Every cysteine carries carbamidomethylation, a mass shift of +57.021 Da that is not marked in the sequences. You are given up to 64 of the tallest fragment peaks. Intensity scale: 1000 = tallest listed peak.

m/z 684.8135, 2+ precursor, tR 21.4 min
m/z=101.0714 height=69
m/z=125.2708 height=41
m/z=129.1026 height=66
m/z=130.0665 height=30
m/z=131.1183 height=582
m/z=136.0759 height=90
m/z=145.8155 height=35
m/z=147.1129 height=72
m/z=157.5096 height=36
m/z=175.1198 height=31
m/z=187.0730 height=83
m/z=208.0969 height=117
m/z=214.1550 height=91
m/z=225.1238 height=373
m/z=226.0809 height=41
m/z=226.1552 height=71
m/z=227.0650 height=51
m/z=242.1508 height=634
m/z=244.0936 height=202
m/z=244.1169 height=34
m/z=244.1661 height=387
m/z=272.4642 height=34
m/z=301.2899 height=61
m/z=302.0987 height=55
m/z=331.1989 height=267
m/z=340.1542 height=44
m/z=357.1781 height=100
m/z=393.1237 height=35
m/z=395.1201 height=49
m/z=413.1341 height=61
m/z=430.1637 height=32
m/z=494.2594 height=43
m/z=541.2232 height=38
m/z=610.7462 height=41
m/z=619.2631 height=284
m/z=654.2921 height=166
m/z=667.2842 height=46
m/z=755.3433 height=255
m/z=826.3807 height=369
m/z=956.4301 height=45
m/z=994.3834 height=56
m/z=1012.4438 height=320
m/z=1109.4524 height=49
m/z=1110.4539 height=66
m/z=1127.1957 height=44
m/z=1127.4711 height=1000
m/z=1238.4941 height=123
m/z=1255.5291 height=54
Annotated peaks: 147.11 -> y1 +K, 244.17 -> y2 +P, 331.20 -> y3 +S, 494.26 -> y4 +Y, 654.29 -> y5 +C, 755.34 -> y6 +T, 826.38 -> y7 +A, 1012.44 -> y9 +GE, 1127.47 -> y10 +D, 1255.53 -> y11 +Q, 242.15 -> b2 +IQ, 357.18 -> b3 +D, 129.10 -> y1-H2O, 226.16 -> y2-H2O, 1109.45 -> y10-H2O, 1110.45 -> y10-NH3, 1238.49 -> y11-NH3, 619.26 -> y11-H2O^2, 225.12 -> b2-NH3, 340.15 -> b3-NH3, 214.16 -> a2, 187.07 -> internal GE, 244.09 -> internal QD, 302.10 -> internal DGE, 101.07 -> imm. Q, 136.08 -> imm. Y
What it could be:
* IQDGEATCYSPK (0.99)
Elemental formula: C57H89N15O22S | Calculated monoisotopic mass: 1367.6027 Da | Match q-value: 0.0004 | Protein match: Sushi repeat-containing protein SRPX2 (SRPX2, O60687) | Location: 64-75 | Organism: Homo sapiens

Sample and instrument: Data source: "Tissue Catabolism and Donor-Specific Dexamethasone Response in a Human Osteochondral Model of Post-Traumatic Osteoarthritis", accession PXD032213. Source species: Homo sapiens. The proteins underwent trypsin digestion. Fragment spectra were generated by HCD and measured on Q Exactive HF-X.